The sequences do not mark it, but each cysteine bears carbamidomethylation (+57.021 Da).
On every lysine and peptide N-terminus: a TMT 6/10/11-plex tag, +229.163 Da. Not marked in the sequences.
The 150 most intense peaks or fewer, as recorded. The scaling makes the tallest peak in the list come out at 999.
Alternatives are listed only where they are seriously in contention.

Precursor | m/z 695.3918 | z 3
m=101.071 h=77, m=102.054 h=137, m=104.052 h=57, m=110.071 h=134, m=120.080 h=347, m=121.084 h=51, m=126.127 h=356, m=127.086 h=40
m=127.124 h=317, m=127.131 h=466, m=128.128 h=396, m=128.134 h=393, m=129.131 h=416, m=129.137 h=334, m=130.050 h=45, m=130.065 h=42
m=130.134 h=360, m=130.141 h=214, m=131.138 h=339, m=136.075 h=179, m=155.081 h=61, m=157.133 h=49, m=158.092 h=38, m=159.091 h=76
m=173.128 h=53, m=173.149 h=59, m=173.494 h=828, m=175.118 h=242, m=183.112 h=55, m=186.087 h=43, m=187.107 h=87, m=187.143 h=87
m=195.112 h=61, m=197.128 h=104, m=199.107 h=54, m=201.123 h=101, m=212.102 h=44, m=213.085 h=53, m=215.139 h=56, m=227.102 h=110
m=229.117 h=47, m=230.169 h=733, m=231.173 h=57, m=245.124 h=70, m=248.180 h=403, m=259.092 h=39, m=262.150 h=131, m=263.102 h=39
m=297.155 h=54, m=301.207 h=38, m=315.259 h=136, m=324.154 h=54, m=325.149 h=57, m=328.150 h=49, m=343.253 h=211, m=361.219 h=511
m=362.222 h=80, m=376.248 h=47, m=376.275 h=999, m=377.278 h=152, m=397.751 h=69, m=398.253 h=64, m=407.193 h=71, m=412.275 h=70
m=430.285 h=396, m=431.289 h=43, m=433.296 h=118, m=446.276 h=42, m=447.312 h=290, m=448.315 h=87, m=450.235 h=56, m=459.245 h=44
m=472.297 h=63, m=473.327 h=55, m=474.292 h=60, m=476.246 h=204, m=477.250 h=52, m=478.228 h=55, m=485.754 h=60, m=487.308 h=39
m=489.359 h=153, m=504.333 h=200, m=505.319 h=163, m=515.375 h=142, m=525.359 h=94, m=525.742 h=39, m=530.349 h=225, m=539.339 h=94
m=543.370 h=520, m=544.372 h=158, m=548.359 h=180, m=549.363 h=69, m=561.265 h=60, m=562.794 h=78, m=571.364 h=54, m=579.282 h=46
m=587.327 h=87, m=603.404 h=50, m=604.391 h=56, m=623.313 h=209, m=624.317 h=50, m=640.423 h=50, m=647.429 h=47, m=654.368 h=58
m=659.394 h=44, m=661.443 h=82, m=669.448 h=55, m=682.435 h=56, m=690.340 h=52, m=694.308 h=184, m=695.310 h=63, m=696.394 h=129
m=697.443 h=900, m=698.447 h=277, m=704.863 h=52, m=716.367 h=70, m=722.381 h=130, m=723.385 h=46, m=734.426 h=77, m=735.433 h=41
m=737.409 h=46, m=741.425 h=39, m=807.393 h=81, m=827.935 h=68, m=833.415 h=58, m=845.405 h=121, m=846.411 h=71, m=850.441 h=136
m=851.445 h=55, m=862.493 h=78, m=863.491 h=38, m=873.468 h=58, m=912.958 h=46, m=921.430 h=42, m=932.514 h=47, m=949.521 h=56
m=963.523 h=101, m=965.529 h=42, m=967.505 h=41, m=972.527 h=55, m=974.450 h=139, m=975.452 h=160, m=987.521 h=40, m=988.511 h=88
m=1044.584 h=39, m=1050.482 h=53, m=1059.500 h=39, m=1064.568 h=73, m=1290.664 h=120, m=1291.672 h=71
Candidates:
1. ISIPGPPETLQVFDVSR - 0.99
Modified residues: only the fixed ones; Monoisotopic mass: 2083.1516 Da; Precursor error: +0.9 ppm; Share of listed intensity explained: 53%; Cleavages seen: 15 of 16; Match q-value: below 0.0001; Neutral mass: 2083.154 Da; Residues the ladder does not order: P7-E8
Marked peaks:
175.118 → y1
262.150 → y2
361.219 → y3
476.246 → y4
623.313 → y5
722.381 → y6
850.441 → y7
963.523 → y8
1064.568 → y9
1290.664 → y11
827.935 → y15^2+
343.253 → b1
430.285 → b2
543.370 → b3
640.423 → b4
697.443 → b5
158.092 → y1-NH3
245.124 → y2-NH3
833.415 → y7-NH3
412.275 → b2-H2O
525.359 → b3-H2O
315.259 → a1
515.375 → a3
669.448 → a5
324.154 → internal-PPE
328.150 → internal-PET
478.228 → internal-PGPPE
101.071 → imm. Q
102.054 → imm. E
120.080 → imm. F
230.169 → whole tag
126.127 → reporter ion
127.124 → reporter ion
127.131 → reporter ion
128.128 → reporter ion
128.134 → reporter ion
129.131 → reporter ion
129.137 → reporter ion
130.134 → reporter ion
130.141 → reporter ion
131.138 → reporter ion
121.084 → imm. F isotope
231.173 → whole tag isotope
362.222 → y3 isotope
431.289 → b2 isotope
477.250 → y4 isotope
544.372 → b3 isotope
624.317 → y5 isotope
698.447 → b5 isotope
723.385 → y6 isotope
851.445 → y7 isotope
1291.672 → y11 isotope

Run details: The sample comes from Sus scrofa domesticus. The sample: strain: Large White; material: myocardial tissue. The sample was digested using trypsin. Instrument: Orbitrap Fusion; fragmentation: HCD.